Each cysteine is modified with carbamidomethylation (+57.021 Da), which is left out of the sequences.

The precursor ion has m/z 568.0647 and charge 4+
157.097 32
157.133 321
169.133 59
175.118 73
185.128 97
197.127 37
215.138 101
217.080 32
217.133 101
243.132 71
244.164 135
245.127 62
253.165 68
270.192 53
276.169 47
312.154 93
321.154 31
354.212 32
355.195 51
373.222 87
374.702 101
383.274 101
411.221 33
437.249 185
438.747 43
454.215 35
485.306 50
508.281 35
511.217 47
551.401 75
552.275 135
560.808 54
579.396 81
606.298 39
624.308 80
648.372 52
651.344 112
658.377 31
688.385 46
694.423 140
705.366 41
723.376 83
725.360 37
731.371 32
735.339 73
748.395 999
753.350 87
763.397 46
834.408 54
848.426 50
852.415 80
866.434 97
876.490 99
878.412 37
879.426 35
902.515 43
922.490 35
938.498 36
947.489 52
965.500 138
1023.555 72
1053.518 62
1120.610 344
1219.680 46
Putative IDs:
  AILESQGHTLVPFKPVDVYR: 0.99
Theoretical neutral mass: 2268.2267 Da
Explained intensity: 61%
Bond coverage: 10 of 19
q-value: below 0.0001
Interpreted peaks: 157.133 -> a2, 169.133 -> internal-VP-CO, 175.118 -> y1, 185.128 -> b2, 197.127 -> internal-VP, 215.138 -> internal-TL, 217.080 -> internal-ES, 217.133 -> internal-PF-CO, 243.132 -> internal-LE, 245.127 -> internal-PF, 276.169 -> internal-FK, 312.154 -> internal-PVD, 321.154 -> y2-NH3, 373.222 -> internal-PFK, 374.702 -> y6^2+, 411.221 -> internal-PVDV, 437.249 -> y3, 438.747 -> y7^2+, 552.275 -> y4, 560.808 -> y9^2+, 651.344 -> y5, 658.377 -> y11-NH3^2+, 731.371 -> y6-NH3, 748.395 -> y6, 876.490 -> y7, 1023.555 -> y8, 1120.610 -> y9, 1219.680 -> y10

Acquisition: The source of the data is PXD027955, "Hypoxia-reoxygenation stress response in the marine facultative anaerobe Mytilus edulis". The sample originates from Mytilus edulis. Sample details: material: digestive gland mitochondria; extract: phosphoprotein enrichment; treatment: hypoxia-reoxygenation (10 min anoxia, 15 min reoxygenation). The proteins underwent trypsin digestion. Measurements were performed with Q Exactive as the instrument.